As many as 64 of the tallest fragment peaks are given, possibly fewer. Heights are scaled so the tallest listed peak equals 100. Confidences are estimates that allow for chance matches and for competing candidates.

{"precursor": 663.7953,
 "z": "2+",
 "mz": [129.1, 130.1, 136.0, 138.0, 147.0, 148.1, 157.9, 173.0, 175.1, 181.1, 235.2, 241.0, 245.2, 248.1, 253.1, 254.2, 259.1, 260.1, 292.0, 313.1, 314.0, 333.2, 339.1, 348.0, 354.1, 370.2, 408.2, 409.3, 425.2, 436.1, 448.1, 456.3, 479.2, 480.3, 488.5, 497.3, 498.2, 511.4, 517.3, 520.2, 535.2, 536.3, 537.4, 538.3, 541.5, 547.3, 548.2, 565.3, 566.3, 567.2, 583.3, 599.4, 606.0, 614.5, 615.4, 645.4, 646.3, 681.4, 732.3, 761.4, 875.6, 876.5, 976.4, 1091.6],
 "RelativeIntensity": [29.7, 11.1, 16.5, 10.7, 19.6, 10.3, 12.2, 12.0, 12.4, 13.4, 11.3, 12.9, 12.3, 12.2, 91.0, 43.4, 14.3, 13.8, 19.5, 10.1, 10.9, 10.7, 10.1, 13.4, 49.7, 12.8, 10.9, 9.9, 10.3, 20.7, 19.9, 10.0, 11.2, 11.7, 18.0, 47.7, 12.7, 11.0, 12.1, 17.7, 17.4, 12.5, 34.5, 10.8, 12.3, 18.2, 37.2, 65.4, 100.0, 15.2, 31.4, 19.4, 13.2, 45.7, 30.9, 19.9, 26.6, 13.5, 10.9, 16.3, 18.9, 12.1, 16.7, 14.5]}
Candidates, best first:
- HDTPDPS[Phospho]PPRK (firm)
Modifications: phosphorylation on S7
Calculated mass: 1325.5765 Da
Matched intensity: 41%
Protein's organism: Mus musculus
Stretches of unproven order: H1-D2, P4-D5, P6-S7, P8-R10
Identified fragments: 566.3 y5-H3PO4 or b5; 253.1 b2; 354.1 b3; 497.3 y4; 614.5 parent-H3PO4^2+; 548.2 b5-H2O; 129.1 y1-H2O; 646.3 y5-H2O; 147.0 y1; 875.6 y8-H3PO4; 761.4 y6; 1091.6 y10-H3PO4; 498.2 y4 13C; 480.3 y4-NH3; 235.2 b2-H2O; 732.3 b7-H3PO4

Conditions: Organism(s): Mus musculus. The spectra were recorded on Orbitrap Fusion Lumos. Fragments were measured at unit resolution, so match them within 0.5 m/z.